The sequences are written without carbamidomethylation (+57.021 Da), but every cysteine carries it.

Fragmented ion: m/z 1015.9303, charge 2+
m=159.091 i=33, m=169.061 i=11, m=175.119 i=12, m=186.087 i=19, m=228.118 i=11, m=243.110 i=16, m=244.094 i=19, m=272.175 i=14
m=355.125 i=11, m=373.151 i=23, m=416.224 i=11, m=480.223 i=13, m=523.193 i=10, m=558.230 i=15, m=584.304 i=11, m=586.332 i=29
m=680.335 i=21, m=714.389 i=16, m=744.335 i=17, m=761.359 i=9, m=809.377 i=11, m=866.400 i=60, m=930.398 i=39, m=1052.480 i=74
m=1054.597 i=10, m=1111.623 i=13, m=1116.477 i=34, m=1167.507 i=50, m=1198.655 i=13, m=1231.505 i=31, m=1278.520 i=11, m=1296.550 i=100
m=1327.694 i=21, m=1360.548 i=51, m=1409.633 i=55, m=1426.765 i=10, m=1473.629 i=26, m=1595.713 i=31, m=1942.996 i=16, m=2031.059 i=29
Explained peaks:
1296.550,y11-CH4SO
1052.480,y9-CH4SO
866.400,y8-CH4SO
1409.633,y12-CH4SO
1360.548,y11
1167.507,y10-CH4SO
930.398,y8
1116.477,y9
159.091,Imm-W
1231.505,y10
1595.713,y13-CH4SO
1473.629,y12
373.151,int GEW
680.335,y6-CH4SO
186.087,b2
744.335,y6
243.110,b3
558.230,b5
480.223,y4
175.119,y1
169.061,b2-NH3
355.125,b4-NH3
416.224,y4-CH4SO
809.377,y7-CH4SO
First choice: GQGEWIEDWGETYTGM(+15.99)R
Estimated confidence: high
Not ruled out: none
Modifications: oxidation on M16
Formula: C88H123N23O31S
Theoretical neutral mass: 2029.8476 Da
Precursor error: -0.8 ppm
Backbone bonds with an ion: 10 of 16
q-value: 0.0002
From protein: Prolyl endopeptidase (LOC112289886, A0A2K1JRJ6)
Position in protein: 197-213
Precursor neutral mass: 2029.846 Da
Order not shown by the fragments: G1-Q2, E4-W5, G10-E11, T12-Y13, T14-M16

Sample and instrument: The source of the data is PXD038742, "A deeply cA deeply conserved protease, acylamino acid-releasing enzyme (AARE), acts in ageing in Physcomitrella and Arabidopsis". Conditions of this sample: organism: Physcomitrella patens. Cleavage enzyme: trypsin. MS/MS acquired on Q Exactive.